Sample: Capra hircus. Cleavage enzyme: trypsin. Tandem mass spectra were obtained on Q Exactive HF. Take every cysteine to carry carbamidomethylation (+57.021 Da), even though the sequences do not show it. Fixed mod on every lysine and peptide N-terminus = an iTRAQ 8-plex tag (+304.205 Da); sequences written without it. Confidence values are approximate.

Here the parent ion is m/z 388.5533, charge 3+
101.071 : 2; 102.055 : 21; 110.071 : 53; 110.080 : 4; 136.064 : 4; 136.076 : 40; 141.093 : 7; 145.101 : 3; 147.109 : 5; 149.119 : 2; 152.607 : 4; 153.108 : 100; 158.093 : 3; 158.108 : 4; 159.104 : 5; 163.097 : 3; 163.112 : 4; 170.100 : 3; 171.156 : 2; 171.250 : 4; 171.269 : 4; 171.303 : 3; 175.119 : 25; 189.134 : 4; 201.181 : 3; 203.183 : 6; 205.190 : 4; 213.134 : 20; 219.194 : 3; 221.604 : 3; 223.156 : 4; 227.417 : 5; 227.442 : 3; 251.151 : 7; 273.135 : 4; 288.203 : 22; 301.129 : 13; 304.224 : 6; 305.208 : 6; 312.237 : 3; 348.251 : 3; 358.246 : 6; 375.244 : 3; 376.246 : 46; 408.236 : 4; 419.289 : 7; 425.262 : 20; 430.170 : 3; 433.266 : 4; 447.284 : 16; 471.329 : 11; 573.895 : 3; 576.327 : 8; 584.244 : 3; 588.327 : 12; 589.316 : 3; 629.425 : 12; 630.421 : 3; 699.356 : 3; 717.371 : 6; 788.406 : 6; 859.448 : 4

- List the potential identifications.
  AAEYHLR (confident)

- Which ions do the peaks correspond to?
  - 102.055: Imm-E
- 110.071: Imm-H
- 136.076: Imm-Y
- 158.093: y1-NH3
- 175.119: y1
- 213.134: y3++
- 223.156: internal HL-CO
- 251.151: internal HL
- 273.135: internal YH-CO
- 288.203: y2
- 301.129: internal YH
- 348.251: a1
- 376.246: b1
- 408.236: y3-NH3
- 419.289: a2
- 425.262: y3
- 430.170: internal EYH
- 447.284: b2
- 576.327: b3
- 588.327: y4
- 699.356: y5-H2O
- 717.371: y5
- 788.406: y6